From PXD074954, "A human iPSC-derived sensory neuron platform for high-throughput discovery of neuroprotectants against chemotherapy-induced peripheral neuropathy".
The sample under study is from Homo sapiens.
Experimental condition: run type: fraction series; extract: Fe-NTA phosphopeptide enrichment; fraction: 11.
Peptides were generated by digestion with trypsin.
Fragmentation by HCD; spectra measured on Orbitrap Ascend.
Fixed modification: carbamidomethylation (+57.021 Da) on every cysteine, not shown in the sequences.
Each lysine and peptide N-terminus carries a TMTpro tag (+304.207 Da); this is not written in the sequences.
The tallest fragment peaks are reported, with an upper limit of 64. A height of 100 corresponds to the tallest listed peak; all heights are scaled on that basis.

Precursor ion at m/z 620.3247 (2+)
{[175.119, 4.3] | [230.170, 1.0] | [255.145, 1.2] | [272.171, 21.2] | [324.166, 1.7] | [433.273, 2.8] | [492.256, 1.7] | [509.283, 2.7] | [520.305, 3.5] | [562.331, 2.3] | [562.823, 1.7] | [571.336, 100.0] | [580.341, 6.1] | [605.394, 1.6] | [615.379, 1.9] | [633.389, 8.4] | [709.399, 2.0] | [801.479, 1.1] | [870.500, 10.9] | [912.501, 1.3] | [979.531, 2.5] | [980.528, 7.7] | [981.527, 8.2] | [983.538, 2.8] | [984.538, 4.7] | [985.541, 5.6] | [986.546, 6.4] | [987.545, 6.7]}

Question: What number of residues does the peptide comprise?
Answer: 8 residues in total.

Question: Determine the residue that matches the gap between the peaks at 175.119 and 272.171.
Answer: Here the gap is 97.052, a match for proline (P) with its residue mass of 97.053.

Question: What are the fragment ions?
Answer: y1 = 175.119; y2 = 272.171; b1 = 433.273; b2 = 520.305; b3 = 633.389; b5 = 801.479; y2-NH3 = 255.145; y5-H3PO4 = 509.283; y7-H3PO4 = 709.399; b3-H2O = 615.379; b6-H3PO4 = 870.500; a3 = 605.394; parent-H3PO4(2+) = 571.336

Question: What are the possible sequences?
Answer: QSLPAS[Phospho]PR
Confidence in the match: 99%

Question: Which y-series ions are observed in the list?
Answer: y1 and y2.